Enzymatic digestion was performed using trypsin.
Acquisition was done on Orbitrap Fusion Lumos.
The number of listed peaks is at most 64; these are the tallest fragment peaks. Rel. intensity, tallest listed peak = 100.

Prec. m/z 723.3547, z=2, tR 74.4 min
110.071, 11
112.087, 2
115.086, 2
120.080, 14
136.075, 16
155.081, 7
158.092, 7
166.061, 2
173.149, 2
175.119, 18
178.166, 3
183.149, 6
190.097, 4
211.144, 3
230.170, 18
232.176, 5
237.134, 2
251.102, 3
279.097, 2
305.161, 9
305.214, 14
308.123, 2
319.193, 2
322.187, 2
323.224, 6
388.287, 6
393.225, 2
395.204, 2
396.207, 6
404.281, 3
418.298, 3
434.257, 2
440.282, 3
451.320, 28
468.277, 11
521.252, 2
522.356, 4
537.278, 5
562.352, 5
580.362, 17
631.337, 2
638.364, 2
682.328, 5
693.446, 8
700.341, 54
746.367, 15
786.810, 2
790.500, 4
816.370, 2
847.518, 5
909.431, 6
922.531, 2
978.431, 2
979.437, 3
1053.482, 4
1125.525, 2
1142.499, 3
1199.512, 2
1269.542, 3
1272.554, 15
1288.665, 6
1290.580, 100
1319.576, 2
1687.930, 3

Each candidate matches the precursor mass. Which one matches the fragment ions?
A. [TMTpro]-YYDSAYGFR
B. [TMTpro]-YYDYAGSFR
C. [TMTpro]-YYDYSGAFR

Choice C ([TMTpro]-YYDYSGAFR). Match counts for b and y ions: 7 for A, 9 for B and 11 for C.

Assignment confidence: almost certain, 99%
Matched peaks: y6 700.341 | y1 175.119 | immonium Y 136.075 | b3 746.367 | whole tag 305.214 | immonium F 120.080 | b1 468.277 | y2-NH3 305.161 | y1-NH3 158.092 | b4 909.431 | y5 537.278 | y6-H2O 682.328 | b6 1053.482 | a1 440.282 | y8 iso1 979.437 | b2 631.337 | internal YSG 308.123 | y8 978.431 | y3 393.225 | immonium R-NH3 112.087 | y2 322.187